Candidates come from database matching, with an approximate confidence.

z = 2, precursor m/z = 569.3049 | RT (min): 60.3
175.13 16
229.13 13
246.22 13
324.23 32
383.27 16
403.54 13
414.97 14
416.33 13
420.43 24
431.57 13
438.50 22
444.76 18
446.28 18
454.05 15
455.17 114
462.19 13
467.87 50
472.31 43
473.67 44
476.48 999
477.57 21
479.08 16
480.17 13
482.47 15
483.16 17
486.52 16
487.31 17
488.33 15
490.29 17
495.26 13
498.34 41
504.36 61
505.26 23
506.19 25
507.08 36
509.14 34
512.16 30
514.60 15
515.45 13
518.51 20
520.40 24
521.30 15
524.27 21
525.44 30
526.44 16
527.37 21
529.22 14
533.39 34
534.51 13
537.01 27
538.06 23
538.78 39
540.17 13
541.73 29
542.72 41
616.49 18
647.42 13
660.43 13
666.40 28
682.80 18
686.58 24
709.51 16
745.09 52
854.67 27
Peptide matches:
1. DAPPNK[Carbamyl]PSLR, probability 50%
Labelled peaks: 455.17: y4-NH3, 472.31: y4, 476.48: y8²⁺, 666.40: b6, 854.67: y7

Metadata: Species in the dataset: Triticum aestivum and [Pennisetum] glaucum subsp. monodii. Conditions of this sample: extract: total protein, SDS-PAGE pre-fractionated, in-gel tryptic digest. Proteins were cut into peptides with trypsin. Mass spectrometer LTQ Orbitrap Elite, fragmentation CID. The fragment scans are low resolution (about ±0.5 m/z).